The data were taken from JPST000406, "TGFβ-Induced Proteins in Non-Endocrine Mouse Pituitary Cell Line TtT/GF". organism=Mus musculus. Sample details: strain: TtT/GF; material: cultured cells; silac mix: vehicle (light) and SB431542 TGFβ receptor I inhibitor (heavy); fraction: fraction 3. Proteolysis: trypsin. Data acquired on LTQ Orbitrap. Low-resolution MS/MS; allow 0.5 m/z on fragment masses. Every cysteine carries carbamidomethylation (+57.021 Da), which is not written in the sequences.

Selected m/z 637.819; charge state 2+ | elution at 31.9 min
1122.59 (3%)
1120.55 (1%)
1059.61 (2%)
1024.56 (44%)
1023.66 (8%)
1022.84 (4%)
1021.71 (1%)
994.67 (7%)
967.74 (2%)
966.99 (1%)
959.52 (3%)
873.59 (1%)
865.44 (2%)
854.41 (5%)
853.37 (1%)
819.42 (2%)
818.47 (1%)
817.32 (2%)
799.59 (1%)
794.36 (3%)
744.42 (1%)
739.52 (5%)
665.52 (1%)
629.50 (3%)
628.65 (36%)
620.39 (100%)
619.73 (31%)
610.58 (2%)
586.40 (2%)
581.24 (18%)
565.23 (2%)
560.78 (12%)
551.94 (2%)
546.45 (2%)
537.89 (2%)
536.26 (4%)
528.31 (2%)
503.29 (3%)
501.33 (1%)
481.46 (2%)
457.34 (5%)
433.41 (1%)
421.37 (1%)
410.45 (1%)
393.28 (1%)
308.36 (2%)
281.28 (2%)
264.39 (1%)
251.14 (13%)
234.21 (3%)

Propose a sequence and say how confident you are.
LHGLDEEAEQK[Label:13C(6)] (prob. 99%)

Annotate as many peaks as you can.
610.58 (y5); 739.52 (y6); 854.41 (y7); 967.74 (y8); 1024.56 (y9); 581.24 (y10 2+); 251.14 (b2); 308.36 (b3); 536.26 (b5); 794.36 (b7); 865.44 (b8); 994.67 (b9); 1122.59 (b10); 234.21 (b2-NH3); 628.65 (parent-H2O 2+)